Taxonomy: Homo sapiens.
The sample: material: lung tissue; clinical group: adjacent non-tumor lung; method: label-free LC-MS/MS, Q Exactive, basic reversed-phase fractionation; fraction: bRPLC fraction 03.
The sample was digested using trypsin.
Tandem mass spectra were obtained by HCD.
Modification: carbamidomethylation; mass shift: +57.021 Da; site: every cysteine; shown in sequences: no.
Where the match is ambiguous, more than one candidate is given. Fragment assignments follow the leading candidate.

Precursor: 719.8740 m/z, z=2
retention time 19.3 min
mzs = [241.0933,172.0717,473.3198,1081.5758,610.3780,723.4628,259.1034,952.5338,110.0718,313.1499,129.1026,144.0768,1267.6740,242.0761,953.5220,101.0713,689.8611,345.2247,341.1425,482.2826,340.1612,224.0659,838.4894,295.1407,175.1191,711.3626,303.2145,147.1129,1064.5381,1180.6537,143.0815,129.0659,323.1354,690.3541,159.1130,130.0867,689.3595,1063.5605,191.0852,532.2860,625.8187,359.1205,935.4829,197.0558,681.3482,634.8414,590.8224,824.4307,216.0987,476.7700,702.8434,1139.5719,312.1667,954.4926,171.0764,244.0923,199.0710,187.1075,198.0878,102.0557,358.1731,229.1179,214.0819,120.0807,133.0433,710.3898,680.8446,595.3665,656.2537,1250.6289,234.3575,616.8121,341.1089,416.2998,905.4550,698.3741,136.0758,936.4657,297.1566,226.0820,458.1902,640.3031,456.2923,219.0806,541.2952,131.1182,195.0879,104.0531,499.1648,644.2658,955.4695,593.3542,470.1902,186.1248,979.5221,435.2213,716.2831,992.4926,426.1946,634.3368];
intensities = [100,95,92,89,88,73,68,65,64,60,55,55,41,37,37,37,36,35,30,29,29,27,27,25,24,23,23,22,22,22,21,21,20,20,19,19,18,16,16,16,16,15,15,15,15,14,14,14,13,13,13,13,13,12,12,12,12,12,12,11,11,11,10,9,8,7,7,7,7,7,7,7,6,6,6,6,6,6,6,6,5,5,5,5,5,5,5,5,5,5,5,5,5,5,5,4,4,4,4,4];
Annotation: 147.1129 (y1), 303.2145 (y2), 416.2998 (y3), 473.3198 (y4), 610.3780 (y5), 723.4628 (y6), 838.4894 (y7), 952.5338 (y8), 476.7700 (y8^2), 1081.5758 (y9), 541.2952 (y9^2), 1180.6537 (y10), 590.8224 (y10^2), 1267.6740 (y11), 634.3368 (y11^2), 172.0717 (b1), 259.1034 (b2), 358.1731 (b3), 716.2831 (b6), 129.1026 (y1-H2O), 130.0867 (y1-NH3), 456.2923 (y4-NH3), 593.3542 (y5-NH3), 1063.5605 (y9-H2O), 1064.5381 (y9-NH3), 532.2860 (y9-H2O^2), 241.0933 (b2-H2O), 242.0761 (b2-NH3), 340.1612 (b3-H2O), 341.1425 (b3-NH3), 470.1902 (b4-NH3), 144.0768 (a1), 711.3626 (precursor-NH3^2), 159.1130 (internal SV-CO), 187.1075 (internal SV), 195.0879 (internal HG), 216.0987 (internal EN-CO), 226.0820 (internal EN-H2O), 229.1179 (internal VE), 244.0923 (internal EN), 341.1089 (internal END-H2O), 359.1205 (internal END), 458.1902 (internal VEND), 101.0713 (imm Q), 102.0557 (imm E), 110.0718 (imm H)
Match: (+43.01)-QSVENDIHGLRK (99%)
Precursor mass error: +0.7 ppm
Matched intensity: 66%
Bond coverage: 11 of 11
Protein's organism: Homo sapiens
Observed mass: 1437.733 Da
Order taken from the database: none